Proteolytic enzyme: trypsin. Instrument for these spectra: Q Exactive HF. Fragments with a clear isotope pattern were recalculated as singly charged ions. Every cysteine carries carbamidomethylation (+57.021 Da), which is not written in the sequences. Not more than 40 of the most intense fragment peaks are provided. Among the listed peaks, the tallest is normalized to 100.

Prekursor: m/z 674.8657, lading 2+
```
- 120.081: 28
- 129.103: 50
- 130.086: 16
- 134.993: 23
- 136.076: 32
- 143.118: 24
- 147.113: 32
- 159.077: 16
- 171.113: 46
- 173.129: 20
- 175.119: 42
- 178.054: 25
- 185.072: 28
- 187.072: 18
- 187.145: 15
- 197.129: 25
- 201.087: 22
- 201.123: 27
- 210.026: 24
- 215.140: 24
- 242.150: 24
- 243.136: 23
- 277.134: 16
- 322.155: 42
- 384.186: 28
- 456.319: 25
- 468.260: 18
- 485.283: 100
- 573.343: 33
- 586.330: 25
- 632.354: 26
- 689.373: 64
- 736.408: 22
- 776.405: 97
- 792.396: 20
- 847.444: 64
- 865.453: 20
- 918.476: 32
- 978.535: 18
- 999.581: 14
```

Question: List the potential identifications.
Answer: VAAELEYPVMVK (confidence 0.99)

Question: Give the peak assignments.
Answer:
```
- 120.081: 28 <none>
- 129.103: 50 <y1-H2O>
- 130.086: 16 <y1-NH3>
- 134.993: 23 <none>
- 136.076: 32 <Y immonium>
- 143.118: 24 <a2>
- 147.113: 32 <y1>
- 159.077: 16 <none>
- 171.113: 46 <b2>
- 173.129: 20 <none>
- 175.119: 42 <none>
- 178.054: 25 <none>
- 185.072: 28 <none>
- 187.072: 18 <none>
- 187.145: 15 <none>
- 197.129: 25 <none>
- 201.087: 22 <none>
- 201.123: 27 <none>
- 210.026: 24 <none>
- 215.140: 24 <none>
- 242.150: 24 <b3>
- 243.136: 23 <none>
- 277.134: 16 <none>
- 322.155: 42 <none>
- 384.186: 28 <none>
- 456.319: 25 <none>
- 468.260: 18 <none>
- 485.283: 100 <none>
- 573.343: 33 <y5>
- 586.330: 25 <none>
- 632.354: 26 <none>
- 689.373: 64 <none>
- 736.408: 22 <y6>
- 776.405: 97 <none>
- 792.396: 20 <none>
- 847.444: 64 <y7-H2O>
- 865.453: 20 <y7>
- 918.476: 32 <none>
- 978.535: 18 <y8>
- 999.581: 14 <none>
```

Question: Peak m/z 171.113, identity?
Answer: m/z 171.113 is labelled b2, which refers to the first 2 residues (VA), charge 1+.

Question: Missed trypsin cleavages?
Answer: No site was missed.

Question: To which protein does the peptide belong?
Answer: Urea amidolyase (DUR1,2, P32528, Saccharomyces cerevisiae), residues 777 to 788.

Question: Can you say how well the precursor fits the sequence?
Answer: The theoretical m/z is 674.8627, which gives an error of +4.5 ppm.